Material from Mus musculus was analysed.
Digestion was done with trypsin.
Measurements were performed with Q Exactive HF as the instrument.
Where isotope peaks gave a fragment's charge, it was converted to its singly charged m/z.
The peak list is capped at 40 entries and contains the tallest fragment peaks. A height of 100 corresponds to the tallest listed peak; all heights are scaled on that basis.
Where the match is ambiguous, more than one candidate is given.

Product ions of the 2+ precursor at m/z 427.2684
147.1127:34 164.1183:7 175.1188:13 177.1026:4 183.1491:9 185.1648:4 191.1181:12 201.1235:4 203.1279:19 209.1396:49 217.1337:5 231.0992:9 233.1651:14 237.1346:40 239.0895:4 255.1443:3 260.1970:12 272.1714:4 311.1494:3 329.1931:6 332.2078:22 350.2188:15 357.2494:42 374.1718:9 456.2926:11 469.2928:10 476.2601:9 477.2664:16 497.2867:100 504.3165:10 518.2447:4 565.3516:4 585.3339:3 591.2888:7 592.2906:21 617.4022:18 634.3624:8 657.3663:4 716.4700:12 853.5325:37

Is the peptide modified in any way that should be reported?
None.

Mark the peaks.
147.1127 → y1 +K
260.1970 → y2 +L
357.2494 → y3 +P
504.3165 → y4 +F
617.4022 → y5 +L
716.4700 → y6 +V
237.1346 → b2 +HV
350.2188 → b3 +L
497.2867 → b4 +F
332.2078 → b3-H2O
209.1396 → a2
469.2928 → a4
853.5325 → precursor

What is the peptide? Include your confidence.
HVLFPLK (99%)

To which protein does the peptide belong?
Tyrosine--tRNA ligase, cytoplasmic (Yars1, Q91WQ3), residues 266 to 272.

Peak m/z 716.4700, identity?
m/z 716.4700 corresponds to y6, i.e. the last 6 residues (VLFPLK), charge 1+.

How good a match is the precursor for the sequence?
We calculate m/z 427.2684, so the error is +0.1 ppm.

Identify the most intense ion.
Ion: b4. m/z: 497.2867. Corresponds to the first 4 residues (HVLF), charge 1+.